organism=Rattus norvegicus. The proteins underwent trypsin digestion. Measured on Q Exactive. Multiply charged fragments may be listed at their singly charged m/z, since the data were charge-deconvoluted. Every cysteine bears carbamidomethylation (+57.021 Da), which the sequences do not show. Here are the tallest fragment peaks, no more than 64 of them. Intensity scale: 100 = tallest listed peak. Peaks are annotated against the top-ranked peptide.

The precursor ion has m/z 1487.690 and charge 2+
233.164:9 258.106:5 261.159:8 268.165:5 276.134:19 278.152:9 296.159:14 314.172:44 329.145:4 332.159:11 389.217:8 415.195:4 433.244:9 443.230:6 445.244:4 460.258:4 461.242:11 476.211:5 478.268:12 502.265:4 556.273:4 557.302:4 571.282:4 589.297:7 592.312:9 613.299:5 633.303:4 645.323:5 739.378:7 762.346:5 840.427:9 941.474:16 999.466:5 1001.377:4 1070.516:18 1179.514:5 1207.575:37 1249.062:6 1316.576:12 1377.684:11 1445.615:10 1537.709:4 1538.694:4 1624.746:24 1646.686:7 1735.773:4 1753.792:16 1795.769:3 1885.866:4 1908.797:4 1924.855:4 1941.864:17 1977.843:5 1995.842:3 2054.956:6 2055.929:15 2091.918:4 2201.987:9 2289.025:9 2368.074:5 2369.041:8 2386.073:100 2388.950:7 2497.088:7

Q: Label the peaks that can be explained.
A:
- 278.15: y2
- 478.27: y4
- 592.31: y5
- 739.38: y6
- 840.43: y7
- 941.47: y8
- 1070.52: y9
- 1207.58: y10
- 1377.68: y12
- 1537.71: y13
- 1624.75: y14
- 1753.79: y15
- 1941.86: y17
- 2201.99: y19
- 2289.03: y20
- 2386.07: y21
- 314.17: b3
- 461.24: b4
- 589.30: b5
- 2497.09: b22
- 1249.06: b22++
- 460.26: y4-H2O
- 1735.77: y15-H2O
- 2368.07: y21-H2O
- 2369.04: y21-NH3
- 296.16: b3-H2O
- 443.23: b4-H2O
- 571.28: b5-H2O
- 433.24: a4
- 233.16: int. LF-CO
- 261.16: int. LF
- 276.13: int. FQ
- 332.16: int. PSF
- 389.22: int. LFQ
- 445.24: int. PSFL
- 502.27: int. PSFLG
- 633.30: int. PSFLGM

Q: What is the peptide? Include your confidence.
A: EALFQPSFLGMESCGIHETTFNSIMK
Confidence in the match: very high, 99%

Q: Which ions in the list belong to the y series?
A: y2, y4, y5, y6, y7, y8, y9, y10, y12, y13, y14, y15, y17, y19, y20 and y21.